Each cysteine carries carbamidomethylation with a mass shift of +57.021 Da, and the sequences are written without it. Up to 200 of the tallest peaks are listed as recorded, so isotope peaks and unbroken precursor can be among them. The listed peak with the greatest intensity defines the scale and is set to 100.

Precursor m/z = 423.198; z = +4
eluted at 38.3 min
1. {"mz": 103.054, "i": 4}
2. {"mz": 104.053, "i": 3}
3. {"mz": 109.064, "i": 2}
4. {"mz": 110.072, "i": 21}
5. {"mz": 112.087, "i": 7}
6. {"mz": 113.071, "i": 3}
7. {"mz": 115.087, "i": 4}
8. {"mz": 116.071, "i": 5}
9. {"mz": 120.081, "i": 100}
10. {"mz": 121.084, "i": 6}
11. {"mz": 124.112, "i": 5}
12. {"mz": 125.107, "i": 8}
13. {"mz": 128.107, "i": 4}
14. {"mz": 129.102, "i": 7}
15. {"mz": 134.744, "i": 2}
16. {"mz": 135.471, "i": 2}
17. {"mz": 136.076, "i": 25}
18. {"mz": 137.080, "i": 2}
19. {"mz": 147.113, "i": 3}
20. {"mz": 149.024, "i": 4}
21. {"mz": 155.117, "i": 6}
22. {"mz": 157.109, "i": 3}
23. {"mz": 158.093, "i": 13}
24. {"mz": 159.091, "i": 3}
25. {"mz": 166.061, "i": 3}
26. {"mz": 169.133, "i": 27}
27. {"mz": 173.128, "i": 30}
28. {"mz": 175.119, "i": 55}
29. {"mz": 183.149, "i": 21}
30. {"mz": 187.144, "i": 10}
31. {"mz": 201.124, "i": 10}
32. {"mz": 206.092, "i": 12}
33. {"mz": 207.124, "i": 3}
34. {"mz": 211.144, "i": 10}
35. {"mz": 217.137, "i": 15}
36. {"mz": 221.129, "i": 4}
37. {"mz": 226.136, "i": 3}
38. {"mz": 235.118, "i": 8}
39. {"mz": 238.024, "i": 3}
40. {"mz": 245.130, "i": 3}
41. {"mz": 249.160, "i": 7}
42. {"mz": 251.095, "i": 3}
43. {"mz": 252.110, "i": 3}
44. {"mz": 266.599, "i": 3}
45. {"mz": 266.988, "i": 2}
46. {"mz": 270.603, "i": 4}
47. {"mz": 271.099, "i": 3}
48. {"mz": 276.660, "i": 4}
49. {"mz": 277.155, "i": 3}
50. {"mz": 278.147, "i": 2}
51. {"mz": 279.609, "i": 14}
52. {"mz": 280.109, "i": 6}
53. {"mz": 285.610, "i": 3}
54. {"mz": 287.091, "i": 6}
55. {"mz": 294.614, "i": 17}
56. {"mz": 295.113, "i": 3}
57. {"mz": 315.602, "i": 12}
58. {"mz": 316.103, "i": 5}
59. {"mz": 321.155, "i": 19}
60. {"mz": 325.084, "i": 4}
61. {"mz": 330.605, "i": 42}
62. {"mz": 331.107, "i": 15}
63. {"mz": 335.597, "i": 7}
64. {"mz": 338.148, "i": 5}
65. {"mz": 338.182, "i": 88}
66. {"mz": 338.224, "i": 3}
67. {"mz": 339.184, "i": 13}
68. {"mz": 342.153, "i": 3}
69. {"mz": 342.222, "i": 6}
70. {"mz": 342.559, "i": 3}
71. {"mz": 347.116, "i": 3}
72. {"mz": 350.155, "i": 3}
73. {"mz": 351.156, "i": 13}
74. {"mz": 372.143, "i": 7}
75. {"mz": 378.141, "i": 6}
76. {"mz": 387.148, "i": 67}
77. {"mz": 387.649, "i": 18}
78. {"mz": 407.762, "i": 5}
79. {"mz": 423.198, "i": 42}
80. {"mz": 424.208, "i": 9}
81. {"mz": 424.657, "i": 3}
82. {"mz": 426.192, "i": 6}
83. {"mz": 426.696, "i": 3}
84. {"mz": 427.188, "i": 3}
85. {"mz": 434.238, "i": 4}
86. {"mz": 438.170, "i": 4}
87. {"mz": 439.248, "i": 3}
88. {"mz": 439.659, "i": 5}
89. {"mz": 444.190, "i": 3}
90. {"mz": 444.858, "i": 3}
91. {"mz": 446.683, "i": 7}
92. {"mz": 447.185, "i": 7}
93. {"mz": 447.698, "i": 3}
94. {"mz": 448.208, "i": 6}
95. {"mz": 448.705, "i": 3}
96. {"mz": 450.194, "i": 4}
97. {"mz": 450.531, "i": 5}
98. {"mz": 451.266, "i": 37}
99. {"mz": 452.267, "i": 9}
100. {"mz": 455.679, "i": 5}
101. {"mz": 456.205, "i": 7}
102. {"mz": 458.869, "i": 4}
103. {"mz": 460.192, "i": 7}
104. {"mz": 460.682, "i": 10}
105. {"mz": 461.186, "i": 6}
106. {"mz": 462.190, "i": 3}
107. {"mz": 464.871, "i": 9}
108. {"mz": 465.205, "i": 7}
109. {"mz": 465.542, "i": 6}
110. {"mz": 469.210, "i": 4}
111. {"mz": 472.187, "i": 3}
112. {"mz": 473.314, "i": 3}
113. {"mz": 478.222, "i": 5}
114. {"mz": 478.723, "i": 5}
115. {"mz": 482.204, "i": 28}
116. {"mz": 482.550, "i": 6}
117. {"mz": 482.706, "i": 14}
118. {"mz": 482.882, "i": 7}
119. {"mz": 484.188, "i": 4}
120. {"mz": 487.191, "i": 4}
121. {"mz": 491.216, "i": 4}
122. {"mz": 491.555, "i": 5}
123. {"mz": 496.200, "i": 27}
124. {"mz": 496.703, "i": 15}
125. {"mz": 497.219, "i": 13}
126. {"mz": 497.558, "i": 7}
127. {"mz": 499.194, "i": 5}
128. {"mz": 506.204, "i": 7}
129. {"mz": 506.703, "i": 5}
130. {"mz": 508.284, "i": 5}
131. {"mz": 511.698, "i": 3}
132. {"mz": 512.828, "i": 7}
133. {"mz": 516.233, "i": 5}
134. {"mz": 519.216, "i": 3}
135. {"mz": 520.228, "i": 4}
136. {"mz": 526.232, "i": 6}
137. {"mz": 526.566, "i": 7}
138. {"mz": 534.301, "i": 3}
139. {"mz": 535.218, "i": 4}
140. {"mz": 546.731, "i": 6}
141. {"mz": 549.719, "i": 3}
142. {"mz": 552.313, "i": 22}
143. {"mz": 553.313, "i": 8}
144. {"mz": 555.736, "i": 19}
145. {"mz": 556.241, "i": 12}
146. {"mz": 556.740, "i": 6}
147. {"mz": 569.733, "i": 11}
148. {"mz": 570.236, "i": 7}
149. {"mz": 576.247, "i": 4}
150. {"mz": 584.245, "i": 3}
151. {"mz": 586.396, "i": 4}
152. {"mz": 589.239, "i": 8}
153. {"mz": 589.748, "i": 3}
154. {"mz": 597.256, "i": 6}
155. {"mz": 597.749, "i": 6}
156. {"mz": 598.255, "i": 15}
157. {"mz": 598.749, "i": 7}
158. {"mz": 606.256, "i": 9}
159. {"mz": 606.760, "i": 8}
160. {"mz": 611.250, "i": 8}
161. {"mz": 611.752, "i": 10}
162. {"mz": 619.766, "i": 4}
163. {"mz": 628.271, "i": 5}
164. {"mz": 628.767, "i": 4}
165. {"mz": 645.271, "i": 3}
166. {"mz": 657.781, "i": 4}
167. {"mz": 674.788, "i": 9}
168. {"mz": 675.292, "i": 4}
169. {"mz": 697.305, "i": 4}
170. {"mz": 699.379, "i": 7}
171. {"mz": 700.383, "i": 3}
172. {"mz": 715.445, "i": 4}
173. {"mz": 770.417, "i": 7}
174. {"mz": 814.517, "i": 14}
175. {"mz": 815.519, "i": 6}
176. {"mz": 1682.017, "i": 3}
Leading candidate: LSPHNADFAFTLYR plus a calcium ion in place of two protons (+37.947 Da), site not determined, highly likely
Source protein: Alpha-1-antitrypsin homolog (LOC106608112, A0A1S3SAE4)
Position in protein: 59-72
Observed mass: 1688.763 Da
Peak annotations: H immonium at 110.072, R-NH3 immonium at 112.087, F immonium at 120.081, F immonium isotope at 121.084, Y immonium at 136.076, Y immonium isotope at 137.080, y1-H2O at 157.109, y1-NH3 at 158.093, a2 at 173.128, y1 at 175.119, b2 at 201.124, int PH-CO at 207.124, y3(2+) at 226.136, int PH at 235.118, int LY-CO at 249.160, int HN at 252.110, y4(2+) at 276.660, int LY at 277.155, y2-NH3 at 321.155, y2 at 338.182, y2 isotope at 339.184, b7-H2O(2+) at 378.141, b7(2+) at 387.148, b7(2+) isotope at 387.649, parent(4+) at 423.198, y3-NH3 at 434.238, y3 at 451.266, y3 isotope at 452.267, b8(2+) at 460.682, b8(2+) isotope at 461.186, y11(3+) at 464.871, y11(3+) isotope at 465.205, y11(3+) 2nd isotope at 465.542, b9-H2O(2+) at 487.191, b9(2+) at 496.200, b9(2+) isotope at 496.703, y12(3+) at 497.219, y12(3+) isotope at 497.558, y13(3+) at 526.232, y13(3+) isotope at 526.566, y4-H2O at 534.301, y4 at 552.313, y4 isotope at 553.313, b10(2+) at 569.733, b10(2+) isotope at 570.236, b11-H2O(2+) at 611.250, b11-H2O(2+) isotope at 611.752, y10-NH3(2+) at 619.766, y10(2+) at 628.271, y10(2+) isotope at 628.767, y5 at 699.379, y5 isotope at 700.383, y6 at 770.417

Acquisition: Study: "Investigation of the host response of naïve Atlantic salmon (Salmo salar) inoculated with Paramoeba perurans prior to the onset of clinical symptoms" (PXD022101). Sample origin: Salmo salar. Recorded for this sample: material: blood serum. Peptides were produced with trypsin as the protease. Note that the data were acquired on Q Exactive with HCD fragmentation.